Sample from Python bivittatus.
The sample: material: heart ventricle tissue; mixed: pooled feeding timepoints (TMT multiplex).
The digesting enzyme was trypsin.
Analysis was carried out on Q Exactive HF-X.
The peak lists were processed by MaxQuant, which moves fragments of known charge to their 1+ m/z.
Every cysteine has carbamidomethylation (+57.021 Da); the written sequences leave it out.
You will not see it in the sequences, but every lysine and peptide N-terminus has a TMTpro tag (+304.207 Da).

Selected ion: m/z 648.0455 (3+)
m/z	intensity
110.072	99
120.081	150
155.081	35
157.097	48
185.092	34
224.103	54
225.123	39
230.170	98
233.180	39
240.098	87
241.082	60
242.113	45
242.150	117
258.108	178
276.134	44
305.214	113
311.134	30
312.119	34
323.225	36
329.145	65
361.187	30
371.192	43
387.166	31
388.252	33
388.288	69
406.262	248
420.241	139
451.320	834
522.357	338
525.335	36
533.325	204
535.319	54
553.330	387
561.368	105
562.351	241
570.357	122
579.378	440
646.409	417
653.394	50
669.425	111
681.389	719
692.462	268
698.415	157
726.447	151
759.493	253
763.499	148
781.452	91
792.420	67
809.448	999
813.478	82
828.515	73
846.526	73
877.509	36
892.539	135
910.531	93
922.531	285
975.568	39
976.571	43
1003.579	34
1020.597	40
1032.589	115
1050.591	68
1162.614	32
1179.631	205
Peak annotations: 120.08 -> F immonium, 240.10 -> int QE-H2O, 242.15 -> int QL, 258.11 -> int QE, 276.13 -> int FQ, 305.21 -> intact tag, 311.13 -> int QEA-H2O, 329.15 -> int QEA, 371.19 -> int LQE, 406.26 -> b1, 451.32 -> y1, 525.34 -> a2, 535.32 -> b2-H2O, 553.33 -> b2, 561.37 -> y2-H2O, 562.35 -> y2-NH3, 579.38 -> y2, 653.39 -> a3, 681.39 -> b3, 692.46 -> y3, 763.50 -> y4, 781.45 -> a4, 792.42 -> b4-NH3, 809.45 -> b4, 892.54 -> y5, 922.53 -> b5, 1003.58 -> y6-NH3, 1020.60 -> y6, 1032.59 -> b6-H2O, 1050.59 -> b6, 1162.61 -> b7-NH3, 1179.63 -> b7
Best match: TFQQLQEALQK
Conf.: 99%
Other contenders: n/a
Modifications: only the fixed ones | Chemical formula: C75[13C]14H146N18[15N]4O25 | Explained intensity: 67% | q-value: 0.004 | Protein match: MAGUK p55 subfamily member 2 (MPP2, A0A9F2NQ74) | Taxon: Python bivittatus